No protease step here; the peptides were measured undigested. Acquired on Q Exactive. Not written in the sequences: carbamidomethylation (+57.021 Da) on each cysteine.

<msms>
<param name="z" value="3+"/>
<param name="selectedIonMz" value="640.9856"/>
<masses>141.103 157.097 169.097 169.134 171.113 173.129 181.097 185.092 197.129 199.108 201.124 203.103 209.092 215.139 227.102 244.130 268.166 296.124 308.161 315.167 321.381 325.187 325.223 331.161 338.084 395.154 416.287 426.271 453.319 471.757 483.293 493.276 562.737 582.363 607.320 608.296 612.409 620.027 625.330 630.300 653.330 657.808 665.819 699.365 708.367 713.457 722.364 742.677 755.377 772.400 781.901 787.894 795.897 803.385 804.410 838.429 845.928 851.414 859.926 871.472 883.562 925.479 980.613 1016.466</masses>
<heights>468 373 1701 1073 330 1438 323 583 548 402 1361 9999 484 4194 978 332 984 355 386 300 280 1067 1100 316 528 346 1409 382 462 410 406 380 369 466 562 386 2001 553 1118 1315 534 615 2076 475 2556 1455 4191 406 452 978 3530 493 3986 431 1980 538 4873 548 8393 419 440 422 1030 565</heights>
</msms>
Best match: IGNERFRCPEALFQPS
Estimated confidence: medium, 65%
Runners-up: IGNERFRCPEAIFQPS, very low, 20%
The sequence fits with Ile and with Leu.
Measured neutral mass: 1919.935 Da
Assignments for the first candidate: {"171.113": "b2", "185.092": "y2-H2O", "199.108": "internal PE-CO", "203.103": "y2", "209.092": "internal PE-H2O", "227.102": "internal PE", "331.161": "y3", "630.300": "b10++", "665.819": "b11++", "722.364": "b12++", "795.897": "b13++", "851.414": "b14-NH3++", "859.926": "b14++", "1016.466": "b8-NH3"}